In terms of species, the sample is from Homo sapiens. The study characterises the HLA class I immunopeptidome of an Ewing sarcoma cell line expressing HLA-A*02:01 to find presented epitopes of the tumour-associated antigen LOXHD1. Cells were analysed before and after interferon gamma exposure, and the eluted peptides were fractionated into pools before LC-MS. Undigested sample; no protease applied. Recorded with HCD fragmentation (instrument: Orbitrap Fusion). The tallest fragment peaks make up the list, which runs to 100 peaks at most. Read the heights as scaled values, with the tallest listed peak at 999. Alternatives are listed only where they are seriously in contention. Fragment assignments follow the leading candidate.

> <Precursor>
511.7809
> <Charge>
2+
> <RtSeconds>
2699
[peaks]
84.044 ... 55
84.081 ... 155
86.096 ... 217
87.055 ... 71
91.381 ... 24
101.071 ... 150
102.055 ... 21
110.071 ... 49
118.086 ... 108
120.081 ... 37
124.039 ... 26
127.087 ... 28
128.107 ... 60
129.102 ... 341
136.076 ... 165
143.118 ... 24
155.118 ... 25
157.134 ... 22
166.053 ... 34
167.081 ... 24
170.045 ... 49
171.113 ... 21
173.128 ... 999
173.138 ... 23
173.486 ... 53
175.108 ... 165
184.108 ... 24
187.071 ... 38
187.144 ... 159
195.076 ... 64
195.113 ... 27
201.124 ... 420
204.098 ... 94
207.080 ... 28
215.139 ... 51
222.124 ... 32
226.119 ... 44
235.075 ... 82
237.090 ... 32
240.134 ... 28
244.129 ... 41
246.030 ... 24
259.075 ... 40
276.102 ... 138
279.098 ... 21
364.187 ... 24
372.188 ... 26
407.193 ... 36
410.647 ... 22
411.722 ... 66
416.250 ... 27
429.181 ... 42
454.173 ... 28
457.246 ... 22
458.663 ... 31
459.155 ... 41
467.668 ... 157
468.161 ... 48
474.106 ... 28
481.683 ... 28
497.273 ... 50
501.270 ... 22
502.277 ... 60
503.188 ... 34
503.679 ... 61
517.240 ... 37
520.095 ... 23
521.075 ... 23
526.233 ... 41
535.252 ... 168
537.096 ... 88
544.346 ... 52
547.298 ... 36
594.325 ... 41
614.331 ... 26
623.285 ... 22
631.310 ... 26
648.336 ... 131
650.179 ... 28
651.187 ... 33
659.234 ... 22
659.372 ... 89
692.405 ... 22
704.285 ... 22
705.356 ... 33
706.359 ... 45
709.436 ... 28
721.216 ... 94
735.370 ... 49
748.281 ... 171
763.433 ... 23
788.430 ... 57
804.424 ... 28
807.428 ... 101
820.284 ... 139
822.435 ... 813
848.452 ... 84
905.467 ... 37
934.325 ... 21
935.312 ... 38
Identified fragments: y1+ at 118.086 | y2+ at 175.108 | y4+ at 416.250 | y5+ at 544.346 | y6+ at 659.372 | y7+ at 822.435 | y7++ at 411.722 | b2+ at 201.124 | b3+ at 364.187 | b6+ at 735.370 | b7+ at 848.452 | b8+ at 905.467 | y7-H2O+ at 804.424 | a2+ at 173.128 | int. IG-CO at 143.118 | int. IG at 171.113 | int. DK at 244.129 | int. YD at 279.098 | int. DKQ at 372.188 | int. YDK at 407.193 | int. YDKQ at 535.252 | imm. Q-NH3 at 84.044 | imm. K-NH3 at 84.081 | imm. L/I at 86.096 | imm. Q at 101.071 | imm. Y at 136.076
Putative peptide: TVYDKQIGV
Certainty: very high
Modified residues: none
Elemental formula: C46H75N11O15
Explained intensity: 51%
Bonds covered: 7 of 8
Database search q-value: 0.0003
Taxon: Homo sapiens